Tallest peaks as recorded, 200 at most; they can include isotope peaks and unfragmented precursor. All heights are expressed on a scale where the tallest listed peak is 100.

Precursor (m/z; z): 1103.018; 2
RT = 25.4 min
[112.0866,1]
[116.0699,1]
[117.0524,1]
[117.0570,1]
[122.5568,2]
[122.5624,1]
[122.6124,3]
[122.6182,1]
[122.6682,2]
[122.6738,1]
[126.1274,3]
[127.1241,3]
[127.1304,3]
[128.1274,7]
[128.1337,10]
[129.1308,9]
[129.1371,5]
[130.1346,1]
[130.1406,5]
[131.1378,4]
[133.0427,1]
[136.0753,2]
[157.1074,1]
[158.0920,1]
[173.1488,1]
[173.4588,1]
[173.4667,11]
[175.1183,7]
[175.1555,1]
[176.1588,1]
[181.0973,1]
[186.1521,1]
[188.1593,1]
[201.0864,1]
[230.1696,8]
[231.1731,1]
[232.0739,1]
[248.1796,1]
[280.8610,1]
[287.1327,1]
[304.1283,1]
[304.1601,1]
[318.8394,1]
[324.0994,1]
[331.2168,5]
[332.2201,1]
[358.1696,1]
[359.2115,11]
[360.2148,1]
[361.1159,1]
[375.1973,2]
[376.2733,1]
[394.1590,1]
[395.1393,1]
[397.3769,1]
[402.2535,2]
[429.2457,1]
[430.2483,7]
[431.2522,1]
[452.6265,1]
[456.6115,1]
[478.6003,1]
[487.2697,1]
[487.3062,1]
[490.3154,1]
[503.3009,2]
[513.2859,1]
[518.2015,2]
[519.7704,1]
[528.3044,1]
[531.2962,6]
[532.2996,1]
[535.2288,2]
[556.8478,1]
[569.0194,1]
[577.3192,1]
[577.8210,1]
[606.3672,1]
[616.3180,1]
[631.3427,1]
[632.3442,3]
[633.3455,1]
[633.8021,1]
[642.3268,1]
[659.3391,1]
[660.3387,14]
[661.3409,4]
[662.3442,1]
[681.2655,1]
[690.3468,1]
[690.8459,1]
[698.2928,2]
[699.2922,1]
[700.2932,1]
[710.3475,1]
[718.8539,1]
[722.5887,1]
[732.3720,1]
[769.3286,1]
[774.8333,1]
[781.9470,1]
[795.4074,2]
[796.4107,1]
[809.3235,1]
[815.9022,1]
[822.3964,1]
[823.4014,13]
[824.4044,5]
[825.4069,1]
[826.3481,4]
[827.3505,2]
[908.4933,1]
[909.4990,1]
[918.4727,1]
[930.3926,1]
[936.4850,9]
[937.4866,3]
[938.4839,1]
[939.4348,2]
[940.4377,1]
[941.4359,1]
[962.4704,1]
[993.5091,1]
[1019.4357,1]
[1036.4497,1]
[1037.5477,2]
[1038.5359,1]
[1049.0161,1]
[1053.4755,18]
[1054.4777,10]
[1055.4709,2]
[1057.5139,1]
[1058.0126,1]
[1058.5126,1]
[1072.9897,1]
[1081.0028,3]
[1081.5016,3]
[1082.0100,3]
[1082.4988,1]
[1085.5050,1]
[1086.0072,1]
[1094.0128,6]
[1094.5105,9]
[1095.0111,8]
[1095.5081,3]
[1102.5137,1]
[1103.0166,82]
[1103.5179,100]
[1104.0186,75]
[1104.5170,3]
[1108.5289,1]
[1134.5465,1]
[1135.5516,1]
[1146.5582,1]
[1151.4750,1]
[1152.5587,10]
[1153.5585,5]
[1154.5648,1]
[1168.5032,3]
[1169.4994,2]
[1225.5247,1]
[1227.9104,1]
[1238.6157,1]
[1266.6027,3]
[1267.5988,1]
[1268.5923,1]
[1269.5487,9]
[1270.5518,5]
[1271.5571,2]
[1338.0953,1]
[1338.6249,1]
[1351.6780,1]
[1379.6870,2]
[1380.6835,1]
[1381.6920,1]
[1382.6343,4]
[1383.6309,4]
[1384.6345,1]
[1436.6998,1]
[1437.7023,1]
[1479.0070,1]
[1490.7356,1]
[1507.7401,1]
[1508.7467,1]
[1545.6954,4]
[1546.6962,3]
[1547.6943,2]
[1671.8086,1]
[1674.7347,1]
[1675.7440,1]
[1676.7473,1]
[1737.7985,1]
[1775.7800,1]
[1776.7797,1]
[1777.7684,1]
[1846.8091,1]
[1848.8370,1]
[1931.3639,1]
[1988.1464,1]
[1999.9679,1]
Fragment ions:
| m/z | ion |
|---|---|
| 175.1183 | y1 +R |
| 304.1601 | y2 +E |
| 375.1973 | y3 +A |
| 535.2288 | y4 +C[+57.0215] |
| 698.2928 | y5 +Y |
| 769.3286 | y6 +A |
| 826.3481 | y7 +G |
| 939.4348 | y8 +L |
| 1053.4755 | y9 +N |
| 1168.5032 | y10 +D |
| 1269.5487 | y11 +T |
| 1382.6343 | y12 +I |
| 1545.6954 | y13 +Y |
| 1674.7347 | y14 +E |
| 1775.7800 | y15 +T |
| 1846.8091 | y16 +A |
| 359.2115 | b1 +[+229.1629]-E |
| 430.2483 | b2 +A |
| 531.2962 | b3 +T |
| 660.3387 | b4 +E |
| 823.4014 | b5 +Y |
| 936.4850 | b6 +I |
| 1152.5587 | b8 +TD |
| 1266.6027 | b9 +N |
| 1379.6870 | b10 +L |
| 1436.6998 | b11 +G |
| 1507.7401 | b12 +A |
| 157.1074 | y1-H2O |
| 158.0920 | y1-NH3 |
| 287.1327 | y2-NH3 |
| 358.1696 | y3-NH3 |
| 518.2015 | y4-NH3 |
| 681.2655 | y5-NH3 |
| 809.3235 | y7-NH3 |
| 1036.4497 | y9-NH3 |
| 1151.4750 | y10-NH3 |
| 513.2859 | b3-H2O |
| 642.3268 | b4-H2O |
| 918.4727 | b6-H2O |
| 1134.5465 | b8-H2O |
| 331.2168 | a1 |
| 402.2535 | a2 |
| 503.3009 | a3 |
| 632.3442 | a4 |
| 795.4074 | a5 |
| 908.4933 | a6 |
| 1094.0128 | parent-H2O++ |
| 1094.5105 | parent-NH3++ |
| 1103.0166 | parent++ |
| 201.0864 | AE internal |
| 232.0739 | C[+57.0215]A internal |
| 324.0994 | YC[+57.0215] internal |
| 361.1159 | C[+57.0215]AE internal |
| 394.1590 | TEY internal |
| 395.1393 | AYC[+57.0215] internal |
| 112.0866 | imm(R-NH3) |
| 133.0427 | imm(C(cam)) |
| 136.0753 | imm(Y) |
| 230.1696 | whole tag |
| 126.1274 | reporter ion |
| 127.1241 | reporter ion |
| 127.1304 | reporter ion |
| 128.1274 | reporter ion |
| 128.1337 | reporter ion |
| 129.1308 | reporter ion |
| 129.1371 | reporter ion |
| 130.1346 | reporter ion |
| 130.1406 | reporter ion |
| 131.1378 | reporter ion |
| 231.1731 | whole tag 13C |
| 332.2201 | a1 13C |
| 360.2148 | b1 13C |
| 431.2522 | b2 13C |
| 532.2996 | b3 13C |
| 633.3455 | a4 13C |
| 661.3409 | b4 13C |
| 662.3442 | b4 13C2 |
| 699.2922 | y5 13C |
| 700.2932 | y5 13C2 |
| 796.4107 | a5 13C |
| 824.4044 | b5 13C |
| 825.4069 | b5 13C2 |
| 827.3505 | y7 13C |
| 909.4990 | a6 13C |
| 937.4866 | b6 13C |
| 938.4839 | b6 13C2 |
| 940.4377 | y8 13C |
| 941.4359 | y8 13C2 |
| 1054.4777 | y9 13C |
| 1095.0111 | parent-NH3++ 13C |
| 1095.5081 | parent-NH3++ 13C2 |
| 1103.5179 | parent++ 13C |
| 1104.0186 | parent++ 13C2 |
| 1104.5170 | parent++ 13C3 |
| 1135.5516 | b8-H2O 13C |
| 1153.5585 | b8 13C |
| 1154.5648 | b8 13C2 |
| 1169.4994 | y10 13C |
| 1267.5988 | b9 13C |
| 1268.5923 | b9 13C2 |
| 1270.5518 | y11 13C |
| 1271.5571 | y11 13C2 |
| 1380.6835 | b10 13C |
| 1381.6920 | b10 13C2 |
| 1383.6309 | y12 13C |
| 1384.6345 | y12 13C2 |
| 1437.7023 | b11 13C |
| 1508.7467 | b12 13C |
| 1546.6962 | y13 13C |
| 1547.6943 | y13 13C2 |
| 1675.7440 | y14 13C |
| 1676.7473 | y14 13C2 |
| 1776.7797 | y15 13C |
| 1777.7684 | y15 13C2 |
Candidate: [+229.1629]-EATEYITDNLGAYC[+57.0215]AER
Reliability: 99%
Share of listed intensity explained: 89%; Bonds covered: 16 of 16; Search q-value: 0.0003; From protein: 3-hydroxyacyl-CoA dehydrogenase-like protein (CTHT_0034930, G0S6H4); Organism: Chaetomium thermophilum; Measured neutral mass: 2204.021 Da; Residues whose order the peaks leave open: none

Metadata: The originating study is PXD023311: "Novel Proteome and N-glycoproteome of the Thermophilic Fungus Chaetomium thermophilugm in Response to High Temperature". Sample: Thermochaetoides thermophila. Experimental condition: strain: CGMCC 3.17990; material: mycelium; medium: CCM medium; time: 3 days growth; temperature: 30, 50 and 55 °C mixed in one TMT set; fraction: 7. Proteins were subjected to digestion with trypsin. Acquisition: HCD on Q Exactive Plus.